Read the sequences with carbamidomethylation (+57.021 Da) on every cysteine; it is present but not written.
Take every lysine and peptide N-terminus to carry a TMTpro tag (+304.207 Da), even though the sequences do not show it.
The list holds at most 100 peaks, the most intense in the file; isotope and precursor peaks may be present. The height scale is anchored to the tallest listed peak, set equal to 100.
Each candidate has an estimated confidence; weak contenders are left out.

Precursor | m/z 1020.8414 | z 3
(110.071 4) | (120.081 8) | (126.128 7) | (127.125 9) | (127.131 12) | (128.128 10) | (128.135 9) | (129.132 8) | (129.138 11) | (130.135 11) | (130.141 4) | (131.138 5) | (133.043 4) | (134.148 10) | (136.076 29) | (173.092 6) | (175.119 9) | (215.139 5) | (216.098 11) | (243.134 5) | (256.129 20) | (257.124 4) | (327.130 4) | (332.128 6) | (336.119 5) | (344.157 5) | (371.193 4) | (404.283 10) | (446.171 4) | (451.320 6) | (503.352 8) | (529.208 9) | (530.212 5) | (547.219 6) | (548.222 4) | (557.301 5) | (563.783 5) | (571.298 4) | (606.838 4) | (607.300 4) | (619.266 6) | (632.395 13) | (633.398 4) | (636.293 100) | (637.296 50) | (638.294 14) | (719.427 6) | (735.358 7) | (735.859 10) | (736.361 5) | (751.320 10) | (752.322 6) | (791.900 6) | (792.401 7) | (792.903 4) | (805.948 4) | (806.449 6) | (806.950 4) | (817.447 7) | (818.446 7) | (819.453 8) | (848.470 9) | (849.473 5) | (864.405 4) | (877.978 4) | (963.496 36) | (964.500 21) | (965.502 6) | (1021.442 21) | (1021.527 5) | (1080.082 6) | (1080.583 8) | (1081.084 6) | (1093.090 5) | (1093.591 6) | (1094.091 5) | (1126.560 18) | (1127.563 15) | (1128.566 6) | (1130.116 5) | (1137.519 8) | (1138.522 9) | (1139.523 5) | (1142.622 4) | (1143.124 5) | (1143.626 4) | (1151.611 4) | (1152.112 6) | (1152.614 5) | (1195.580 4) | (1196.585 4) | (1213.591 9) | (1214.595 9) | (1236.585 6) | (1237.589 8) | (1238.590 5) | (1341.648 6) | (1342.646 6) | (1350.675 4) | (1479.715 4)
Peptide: VVESEDYSQQLEIVCLIDPGCFR, near certain
Monoisotopic mass: 3059.4905 Da
Error: +3.9 ppm
Explained intensity: 68%
Backbone bonds with an ion: 15 of 22
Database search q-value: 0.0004
Protein's organism: Mus musculus
Observed mass: 3059.502 Da
Annotated peaks:
120.081 Imm-F
126.128 reporter
127.125 reporter
127.131 reporter
128.128 reporter
128.135 reporter
129.132 reporter
129.138 reporter
130.135 reporter
130.141 reporter
131.138 reporter
133.043 Imm-C(cam)
134.148 reporter
136.076 Imm-Y
175.119 y1
215.139 internal-LE-28
216.098 internal-SQ
243.134 internal-LE
257.124 internal-QQ
344.157 internal-SQQ
371.193 internal-QLE
404.283 b1
503.352 b2
619.266 y5-17
632.395 b3
633.398 b3+i
636.293 y5
637.296 y5+i
638.294 y5+2i
719.427 b4
751.320 y6
752.322 y6+i
848.470 b5
849.473 b5+i
864.405 y7
963.496 b6
964.500 b6+i
965.502 b6+2i
1126.560 b7
1127.563 b7+i
1128.566 b7+2i
1137.519 y9
1138.522 y9+i
1139.523 y9+2i
1195.580 b8-18
1196.585 b8-18+i
1213.591 b8
1214.595 b8+i
1236.585 y10
1237.589 y10+i
1238.590 y10+2i
1341.648 b9
1342.646 b9+i

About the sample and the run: Species listed for the study: Acyrthosiphon pisum and Mus musculus. Sample details: material: tissue membrane protein fraction (pooled TMT mix of six tissues); tmt channels: kidney, heart, brain, liver, brown adipose tissue, white adipose tissue (2 replicates each), tissue mixture; extract: SDC-ACE enriched de-palmitoylated peptides; method: TMTpro labelling, high pH RP fractionation, Orbitrap Exploris 480, HCD; fraction: high pH fraction 04. Enzyme used for proteolysis: trypsin. MS2 fragmentation method: HCD.